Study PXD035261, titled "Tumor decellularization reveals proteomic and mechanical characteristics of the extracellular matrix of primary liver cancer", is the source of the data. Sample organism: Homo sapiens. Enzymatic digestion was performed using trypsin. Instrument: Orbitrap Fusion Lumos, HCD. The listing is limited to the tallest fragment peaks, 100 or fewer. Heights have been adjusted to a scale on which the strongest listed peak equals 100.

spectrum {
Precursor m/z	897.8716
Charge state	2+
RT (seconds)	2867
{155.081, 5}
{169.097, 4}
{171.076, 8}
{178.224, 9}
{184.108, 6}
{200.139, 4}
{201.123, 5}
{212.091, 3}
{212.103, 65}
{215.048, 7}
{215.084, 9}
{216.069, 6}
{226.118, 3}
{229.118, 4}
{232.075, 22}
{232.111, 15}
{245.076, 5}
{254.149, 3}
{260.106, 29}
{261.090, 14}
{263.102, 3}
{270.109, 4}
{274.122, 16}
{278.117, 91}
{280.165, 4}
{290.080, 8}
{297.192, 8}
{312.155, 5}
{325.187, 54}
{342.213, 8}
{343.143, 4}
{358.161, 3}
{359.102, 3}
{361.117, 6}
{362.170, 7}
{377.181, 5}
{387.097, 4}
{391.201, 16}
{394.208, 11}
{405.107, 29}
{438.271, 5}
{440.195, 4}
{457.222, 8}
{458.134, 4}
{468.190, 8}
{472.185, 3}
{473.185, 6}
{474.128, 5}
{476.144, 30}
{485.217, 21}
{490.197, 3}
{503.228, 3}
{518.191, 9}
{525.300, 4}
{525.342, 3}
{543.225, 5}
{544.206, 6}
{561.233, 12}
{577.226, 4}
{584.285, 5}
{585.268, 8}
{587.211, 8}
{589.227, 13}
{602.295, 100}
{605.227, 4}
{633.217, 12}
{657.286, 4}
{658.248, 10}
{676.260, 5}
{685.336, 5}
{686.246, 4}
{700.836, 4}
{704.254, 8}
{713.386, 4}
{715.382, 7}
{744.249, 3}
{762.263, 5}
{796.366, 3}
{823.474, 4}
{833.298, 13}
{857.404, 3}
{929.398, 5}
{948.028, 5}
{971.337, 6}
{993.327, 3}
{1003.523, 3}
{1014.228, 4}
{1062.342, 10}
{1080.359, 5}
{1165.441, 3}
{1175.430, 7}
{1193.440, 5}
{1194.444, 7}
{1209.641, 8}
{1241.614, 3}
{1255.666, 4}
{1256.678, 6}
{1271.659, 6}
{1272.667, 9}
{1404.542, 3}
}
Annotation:
b2 232.075
y2-H2O 260.106
y2 278.117
LPN internal 325.187
EDI internal 358.161
b3 361.117
C(cam)ED-H2O internal 387.097
y3 391.201
C(cam)ED internal 405.107
LPNI internal 438.271
b4-H2O 458.134
EDID internal 473.185
b4 476.144
PNIC(cam) internal 485.217
EC(cam)SL internal 490.197
C(cam)EDI internal 518.191
a5 561.233
y5-NH3 585.268
b5 589.227
y5 602.295
a6 676.260
b6-H2O 686.246
b6 704.254
y6 715.382
b7 833.298
b8 993.327
b9-H2O 1062.342
b9 1080.359
a10 1165.441
b10-H2O 1175.430
b10 1193.440
b12 1404.542
Peptide call: AC(cam)EDIDEC(cam)SLPNIC(cam)V
Probability correct: 99%
Modifications: carbamidomethylation on C2, carbamidomethylation on C8 and carbamidomethylation on C14 | Molecular formula: C71H115N19O29S3 | Calculated mass: 1793.7270 Da | Precursor error: +0.9 ppm | Backbone bonds with an ion: 11 of 14 | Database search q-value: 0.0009 | Protein: Fibrillin-1 (FBN1, P35555) | Protein positions: 1443-1457 | Taxon: Homo sapiens | Neutral mass: 1793.729 Da